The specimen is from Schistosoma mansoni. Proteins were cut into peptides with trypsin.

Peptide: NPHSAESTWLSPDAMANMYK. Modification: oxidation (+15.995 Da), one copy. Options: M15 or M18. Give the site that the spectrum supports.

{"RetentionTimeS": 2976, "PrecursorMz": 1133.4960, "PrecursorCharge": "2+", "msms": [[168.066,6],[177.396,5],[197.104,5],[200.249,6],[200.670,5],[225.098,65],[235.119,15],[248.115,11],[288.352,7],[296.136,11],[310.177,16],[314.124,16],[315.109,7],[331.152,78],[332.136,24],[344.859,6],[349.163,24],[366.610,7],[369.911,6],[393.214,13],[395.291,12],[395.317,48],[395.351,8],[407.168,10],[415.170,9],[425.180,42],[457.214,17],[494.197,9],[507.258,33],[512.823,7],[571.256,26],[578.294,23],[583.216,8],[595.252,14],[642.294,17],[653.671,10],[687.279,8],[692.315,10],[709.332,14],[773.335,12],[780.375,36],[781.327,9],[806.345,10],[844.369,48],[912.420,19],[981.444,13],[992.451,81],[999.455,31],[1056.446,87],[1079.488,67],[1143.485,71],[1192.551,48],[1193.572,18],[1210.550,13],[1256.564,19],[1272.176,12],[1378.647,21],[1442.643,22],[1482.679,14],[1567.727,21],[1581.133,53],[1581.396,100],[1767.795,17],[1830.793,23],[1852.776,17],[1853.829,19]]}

The modification sits at M18, so the peptide is NPHSAESTWLSPDAMANM[Oxidation]YK. The fragment evidence, y3 at 457.214, y4 at 571.256 and y5 at 642.294, agrees with M18 but not with M15.

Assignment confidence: 99%
Fragment ions: 1056.446 [y9], 992.451 [y9-64], 331.152 [b3-18], 1143.485 [y10], 1079.488 [y10-64], 1192.551 [b11-18], 844.369 [y7], 425.180 [int(HSAE)], 780.375 [y7-64], 507.258 [y4-64], 571.256 [y4], 349.163 [b3], 332.136 [b3-17], 578.294 [y5-64], 1830.793 [y16], 1442.643 [y12], 1378.647 [y12-64], 1256.564 [y11], 642.294 [y5], 457.214 [y3], 310.177 [y2], 709.332 [y6-64], 1210.550 [b11], 393.214 [y3-64], 773.335 [y6], 296.136 [int(HSA)], 806.345 [b8-18]